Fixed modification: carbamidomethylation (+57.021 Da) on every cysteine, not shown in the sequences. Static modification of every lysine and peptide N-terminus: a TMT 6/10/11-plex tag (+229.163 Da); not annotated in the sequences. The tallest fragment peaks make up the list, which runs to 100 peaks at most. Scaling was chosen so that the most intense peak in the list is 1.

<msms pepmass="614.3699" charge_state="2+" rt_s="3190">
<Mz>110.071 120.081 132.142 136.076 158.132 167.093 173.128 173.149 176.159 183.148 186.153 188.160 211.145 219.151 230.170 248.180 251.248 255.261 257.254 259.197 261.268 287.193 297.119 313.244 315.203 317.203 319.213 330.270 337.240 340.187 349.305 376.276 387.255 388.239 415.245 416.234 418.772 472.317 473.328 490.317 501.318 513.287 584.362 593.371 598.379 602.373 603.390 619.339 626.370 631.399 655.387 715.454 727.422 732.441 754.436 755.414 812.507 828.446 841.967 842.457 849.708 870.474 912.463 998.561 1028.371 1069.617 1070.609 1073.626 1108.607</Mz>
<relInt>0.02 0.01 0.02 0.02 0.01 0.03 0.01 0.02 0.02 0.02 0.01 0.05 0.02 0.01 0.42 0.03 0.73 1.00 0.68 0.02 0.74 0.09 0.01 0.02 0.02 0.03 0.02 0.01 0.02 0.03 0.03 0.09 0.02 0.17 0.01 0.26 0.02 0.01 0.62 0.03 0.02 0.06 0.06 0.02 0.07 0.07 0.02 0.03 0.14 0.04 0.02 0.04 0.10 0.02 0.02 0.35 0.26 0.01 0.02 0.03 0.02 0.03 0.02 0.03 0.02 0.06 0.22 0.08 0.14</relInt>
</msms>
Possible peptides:
  GQ(+0.98)PLEPK (confident)
Modifications: deamidation on Q2; Chemical formula: C50[13C]8H96N10[15N]2O16; Calculated monoisotopic mass: 1226.7276 Da; Precursor error: -1.9 ppm; Matched intensity: 38%; Cleavages seen: 6 of 6; Measured neutral mass: 1226.725 Da; Order not shown by the fragments: none
Peak identities:
y1+ 376.276
y2+ 473.328
y3+ 602.373
y4+ 715.454
y5+ 812.507
b1+ 287.193
b2+ 416.234
b3+ 513.287
b4+ 626.370
b5+ 755.414
y3-H2O+ 584.362
a1+ 259.197
a2+ 388.239
a4+ 598.379
a5+ 727.422
internal Q(+0.98)PL 340.187
cleaved tag 230.170

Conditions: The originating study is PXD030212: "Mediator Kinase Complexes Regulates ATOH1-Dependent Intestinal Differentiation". Sample origin: Mus musculus. Sample details: material: small intestinal organoids. The protease here was trypsin. MS instrument: Orbitrap Exploris 480.